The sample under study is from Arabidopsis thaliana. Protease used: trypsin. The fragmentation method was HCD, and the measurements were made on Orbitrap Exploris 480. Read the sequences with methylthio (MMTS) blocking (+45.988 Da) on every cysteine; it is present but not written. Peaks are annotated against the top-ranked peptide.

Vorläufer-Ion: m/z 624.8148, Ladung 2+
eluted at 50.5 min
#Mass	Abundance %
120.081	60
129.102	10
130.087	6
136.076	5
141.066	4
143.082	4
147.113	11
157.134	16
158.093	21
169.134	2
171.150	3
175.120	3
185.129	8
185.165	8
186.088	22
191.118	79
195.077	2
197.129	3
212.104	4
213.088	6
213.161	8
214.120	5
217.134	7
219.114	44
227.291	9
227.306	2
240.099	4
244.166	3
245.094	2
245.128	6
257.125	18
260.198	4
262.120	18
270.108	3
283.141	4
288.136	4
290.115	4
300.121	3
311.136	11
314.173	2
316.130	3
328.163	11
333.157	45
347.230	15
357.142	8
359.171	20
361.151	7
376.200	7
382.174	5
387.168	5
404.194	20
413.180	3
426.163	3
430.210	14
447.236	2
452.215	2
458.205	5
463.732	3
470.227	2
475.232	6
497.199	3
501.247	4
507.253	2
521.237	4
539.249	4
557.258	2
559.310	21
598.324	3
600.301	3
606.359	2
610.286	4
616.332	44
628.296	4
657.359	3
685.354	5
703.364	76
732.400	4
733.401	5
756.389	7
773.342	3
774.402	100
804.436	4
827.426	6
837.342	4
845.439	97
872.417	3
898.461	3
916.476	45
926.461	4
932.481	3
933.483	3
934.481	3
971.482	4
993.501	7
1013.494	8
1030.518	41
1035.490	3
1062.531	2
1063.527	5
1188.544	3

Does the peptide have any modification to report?
No modification to report.

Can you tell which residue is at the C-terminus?
Lysine, symbol K.

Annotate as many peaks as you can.
147.11 -> y1 +K | 260.20 -> y2 +L | 347.23 -> y3 +S | 559.31 -> y5 +PD | 616.33 -> y6 +G | 703.36 -> y7 +S | 774.40 -> y8 +A | 845.44 -> y9 +A | 916.48 -> y10 +A | 1030.52 -> y11 +N | 219.11 -> b2 +AF | 333.16 -> b3 +N | 404.19 -> b4 +A | 475.23 -> b5 +A | 129.10 -> y1-18 | 130.09 -> y1-17 | 598.32 -> y6-18 | 685.35 -> y7-18 | 756.39 -> y8-18 | 827.43 -> y9-18 | 898.46 -> y10-18 | 1013.49 -> y11-17 | 507.25 -> y11-17(2+) | 316.13 -> b3-17 | 387.17 -> b4-17 | 458.21 -> b5-17 | 191.12 -> a2 | 376.20 -> a4 | 447.24 -> a5 | 143.08 -> AA internal | 158.09 -> NA-28 internal | 186.09 -> NA internal | 213.09 -> PD internal | 214.12 -> AAA internal | 257.13 -> NAA internal | 262.12 -> FN internal | 270.11 -> GPD internal | 300.12 -> PDS internal | 328.16 -> NAAA internal | 357.14 -> SGPD internal | 120.08 -> F immonium

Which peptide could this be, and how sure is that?
AFNAAASGPDSLK
Assignment confidence: 0.99
Other possibilities: nothing close

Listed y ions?
y1, y2, y3, y5, y6, y7, y8, y9, y10 and y11.

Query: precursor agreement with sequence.
Calculated m/z 624.8146 implies an error of +0.3 ppm.

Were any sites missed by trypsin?
There are none.

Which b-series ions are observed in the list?
b2, b3, b4 and b5.